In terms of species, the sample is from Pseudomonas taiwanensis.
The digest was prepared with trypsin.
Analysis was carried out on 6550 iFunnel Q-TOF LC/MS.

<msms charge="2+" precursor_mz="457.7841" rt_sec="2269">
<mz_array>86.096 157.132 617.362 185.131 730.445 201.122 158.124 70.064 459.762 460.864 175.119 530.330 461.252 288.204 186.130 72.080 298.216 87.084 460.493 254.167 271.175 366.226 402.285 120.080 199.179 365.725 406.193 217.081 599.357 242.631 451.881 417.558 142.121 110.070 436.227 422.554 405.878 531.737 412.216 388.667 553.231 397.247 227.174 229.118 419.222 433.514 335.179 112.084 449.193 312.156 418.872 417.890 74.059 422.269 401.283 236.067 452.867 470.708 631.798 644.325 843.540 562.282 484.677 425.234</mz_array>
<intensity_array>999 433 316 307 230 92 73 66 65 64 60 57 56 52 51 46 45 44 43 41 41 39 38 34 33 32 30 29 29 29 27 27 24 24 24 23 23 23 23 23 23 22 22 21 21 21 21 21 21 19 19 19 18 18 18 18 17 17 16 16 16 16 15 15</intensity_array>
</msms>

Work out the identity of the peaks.
ion	m/z
immonium L/I	86.096
a2	157.132
y5	617.362
b2	185.131
y6	730.445
internal IS	201.122
y1	175.119
y4	530.330
y2	288.204
b3	298.216
y2-NH3	271.175
internal LI-CO	199.179
y6++	365.725
internal SE	217.081
y5-H2O	599.357
internal LI	227.174
y7++	422.269
y3	401.283
y7	843.540

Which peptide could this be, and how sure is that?
ALISEIIR
Reliability: 0.99
Competing matches: none in contention

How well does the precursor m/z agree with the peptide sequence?
m/z (calc) = 457.7871; error = -6.6 ppm.